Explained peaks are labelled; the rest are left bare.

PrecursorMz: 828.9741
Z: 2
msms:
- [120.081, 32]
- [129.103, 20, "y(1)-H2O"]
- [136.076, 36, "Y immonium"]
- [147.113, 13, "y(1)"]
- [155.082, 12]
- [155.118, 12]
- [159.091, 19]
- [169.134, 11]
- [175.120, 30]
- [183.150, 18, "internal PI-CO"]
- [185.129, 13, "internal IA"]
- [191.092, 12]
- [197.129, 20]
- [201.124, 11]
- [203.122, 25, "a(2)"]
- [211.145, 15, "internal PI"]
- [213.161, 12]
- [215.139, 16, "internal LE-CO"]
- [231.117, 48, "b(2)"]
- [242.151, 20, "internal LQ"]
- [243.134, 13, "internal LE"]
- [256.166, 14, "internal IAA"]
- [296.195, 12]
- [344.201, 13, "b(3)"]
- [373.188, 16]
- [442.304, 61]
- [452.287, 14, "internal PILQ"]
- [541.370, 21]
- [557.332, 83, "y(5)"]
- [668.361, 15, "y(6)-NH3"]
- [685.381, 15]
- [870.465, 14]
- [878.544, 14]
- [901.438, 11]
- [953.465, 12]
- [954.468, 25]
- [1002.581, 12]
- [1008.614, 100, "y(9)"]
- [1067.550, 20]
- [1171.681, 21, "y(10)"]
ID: VMIAAYPILQPALEK [0.99]
Modifications: none | Chemical formula: C78H129N17O20S | Share of listed intensity explained: 55% | Bonds covered: 6 of 14 | Source protein: GDP-mannose-dependent alpha-(1-2)-phosphatidylinositol mannosyltransferase (pimA, A0ABY3ZA90) | Position in protein: 126-140 | Neutral mass: 1655.934 Da | Order taken from the database: V1-M2, P7-Q10, P11-E14

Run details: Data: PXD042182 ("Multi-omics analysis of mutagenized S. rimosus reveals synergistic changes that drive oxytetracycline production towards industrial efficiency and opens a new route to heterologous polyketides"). The sample analysed here came from Streptomyces rimosus subsp. rimosus. Sample conditions: material: cells. Protease used: trypsin. Instrument for these spectra: Q Exactive HF. Fragment m/z values are singly charged equivalents where a charge could be assigned, and as recorded otherwise.